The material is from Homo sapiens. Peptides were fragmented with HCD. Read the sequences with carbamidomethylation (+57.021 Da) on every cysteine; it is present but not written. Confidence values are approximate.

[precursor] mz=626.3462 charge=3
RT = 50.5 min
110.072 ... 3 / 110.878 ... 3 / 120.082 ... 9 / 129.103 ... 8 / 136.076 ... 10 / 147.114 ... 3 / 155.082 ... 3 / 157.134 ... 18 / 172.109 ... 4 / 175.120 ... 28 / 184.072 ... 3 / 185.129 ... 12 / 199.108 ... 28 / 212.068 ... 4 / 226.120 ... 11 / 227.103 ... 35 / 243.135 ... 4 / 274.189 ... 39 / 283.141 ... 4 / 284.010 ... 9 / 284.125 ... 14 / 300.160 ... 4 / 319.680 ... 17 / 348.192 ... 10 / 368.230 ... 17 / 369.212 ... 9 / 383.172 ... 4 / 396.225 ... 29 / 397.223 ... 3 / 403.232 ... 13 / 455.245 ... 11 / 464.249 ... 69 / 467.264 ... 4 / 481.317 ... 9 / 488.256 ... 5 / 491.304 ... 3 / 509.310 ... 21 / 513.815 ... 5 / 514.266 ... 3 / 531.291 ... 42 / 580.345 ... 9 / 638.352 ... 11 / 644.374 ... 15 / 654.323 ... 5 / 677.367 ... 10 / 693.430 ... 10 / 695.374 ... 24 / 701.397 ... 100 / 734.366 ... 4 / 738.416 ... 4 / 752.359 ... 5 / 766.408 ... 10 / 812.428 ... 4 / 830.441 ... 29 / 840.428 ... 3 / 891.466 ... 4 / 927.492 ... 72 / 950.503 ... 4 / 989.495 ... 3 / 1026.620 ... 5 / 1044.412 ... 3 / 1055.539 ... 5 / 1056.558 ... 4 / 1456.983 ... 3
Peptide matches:
- LAPGAGLLEGAPEGIQEVR 99%
PTMs: none | Molecular formula: C82H137N23O27 | Calculated mass: 1876.0054 Da | Organism: Homo sapiens | Neutral mass: 1876.017 Da
Labelled peaks:
110.072 ... 3 [?] / 110.878 ... 3 [?] / 120.082 ... 9 [?] / 129.103 ... 8 [?] / 136.076 ... 10 [?] / 147.114 ... 3 [?] / 155.082 ... 3 [int. PG] / 157.134 ... 18 [a2] / 172.109 ... 4 [?] / 175.120 ... 28 [y1] / 184.072 ... 3 [?] / 185.129 ... 12 [b2] / 199.108 ... 28 [int. PE-CO] / 212.068 ... 4 [?] / 226.120 ... 11 [int. APG] / 227.103 ... 35 [int. PE] / 243.135 ... 4 [int. LE] / 274.189 ... 39 [y2] / 283.141 ... 4 [int. PGAG] / 284.010 ... 9 [?] / 284.125 ... 14 [int. PEG] / 300.160 ... 4 [?] / 319.680 ... 17 [?] / 348.192 ... 10 [?] / 368.230 ... 17 [?] / 369.212 ... 9 [?] / 383.172 ... 4 [?] / 396.225 ... 29 [int. PGAGL] / 397.223 ... 3 [?] / 403.232 ... 13 [y3] / 455.245 ... 11 [y8-H2O^2] / 464.249 ... 69 [y8^2] / 467.264 ... 4 [b6] / 481.317 ... 9 [?] / 488.256 ... 5 [?] / 491.304 ... 3 [?] / 509.310 ... 21 [int. PGAGLL] / 513.815 ... 5 [?] / 514.266 ... 3 [y4-NH3] / 531.291 ... 42 [y4] / 580.345 ... 9 [b7] / 638.352 ... 11 [?] / 644.374 ... 15 [y5] / 654.323 ... 5 [?] / 677.367 ... 10 [?] / 693.430 ... 10 [b8] / 695.374 ... 24 [?] / 701.397 ... 100 [y6] / 734.366 ... 4 [?] / 738.416 ... 4 [?] / 752.359 ... 5 [?] / 766.408 ... 10 [?] / 812.428 ... 4 [y7-H2O] / 830.441 ... 29 [y7] / 840.428 ... 3 [?] / 891.466 ... 4 [?] / 927.492 ... 72 [y8] / 950.503 ... 4 [?] / 989.495 ... 3 [?] / 1026.620 ... 5 [?] / 1044.412 ... 3 [?] / 1055.539 ... 5 [?] / 1056.558 ... 4 [?] / 1456.983 ... 3 [?]